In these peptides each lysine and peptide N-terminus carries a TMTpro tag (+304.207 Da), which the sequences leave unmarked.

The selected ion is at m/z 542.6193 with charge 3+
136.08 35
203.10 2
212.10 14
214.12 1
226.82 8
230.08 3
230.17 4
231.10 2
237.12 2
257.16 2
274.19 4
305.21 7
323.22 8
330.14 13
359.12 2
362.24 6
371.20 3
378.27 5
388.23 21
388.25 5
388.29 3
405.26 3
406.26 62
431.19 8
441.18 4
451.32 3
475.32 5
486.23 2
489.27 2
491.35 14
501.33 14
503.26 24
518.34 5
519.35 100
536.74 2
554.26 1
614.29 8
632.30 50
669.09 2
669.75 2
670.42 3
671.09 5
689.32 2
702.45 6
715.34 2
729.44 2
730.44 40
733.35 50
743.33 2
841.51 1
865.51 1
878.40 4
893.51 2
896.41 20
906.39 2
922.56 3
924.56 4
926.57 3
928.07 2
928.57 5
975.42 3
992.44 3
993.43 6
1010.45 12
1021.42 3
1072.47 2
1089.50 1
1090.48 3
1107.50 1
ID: TLPNYTEDNVR
ID confidence: almost certain
Other possibilities: none found
Molecular formula: C64[13C]7H113N17[15N]2O24
Monoisotopic mass: 1624.8381 Da
Precursor error: -1.3 ppm
Bonds covered: 9 of 10
Protein's organism: Bdellovibrio bacteriovorus
Neutral mass: 1624.836 Da
Residues the ladder does not order: V10-R11
Fragment assignments: 519.35 [b2] | 406.26 [b1] | 733.35 [y6] | 632.30 [y5] | 730.44 [b4] | 136.08 [imm Y] | 503.26 [y4] | 388.23 [y3] | 896.41 [y7] | 491.35 [a2] | 212.10 [internal PN] | 501.33 [b2-18] | 1010.45 [y8] | 614.29 [y5-18] | 305.21 [cleaved tag] | 702.45 [a4] | 993.43 [y8-17] | 378.27 [a1] | 878.40 [y7-18] | 274.19 [y2] | 371.20 [y3-17] | 1090.48 [y9-17] | 992.44 [y8-18] | 230.08 [internal DN] | 257.16 [y2-17] | 715.34 [y6-18] | 893.51 [b5] | 486.23 [y4-17] | 359.12 [internal EDN] | 203.10 [internal TE-28] | 231.10 [internal TE] | 214.12 [internal NV] | 554.26 [y9^2] | 1089.50 [y9-18] | 1107.50 [y9] | 865.51 [a5]

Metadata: Source organism: Bdellovibrio bacteriovorus HD100. The sample: strain: HD100 and K-12 MG1655; material: cell pellet; genotype: wild type; medium: Ca/HEPES buffer. Proteins were cut into peptides with trypsin. Tandem mass spectra were obtained on Orbitrap Fusion Lumos.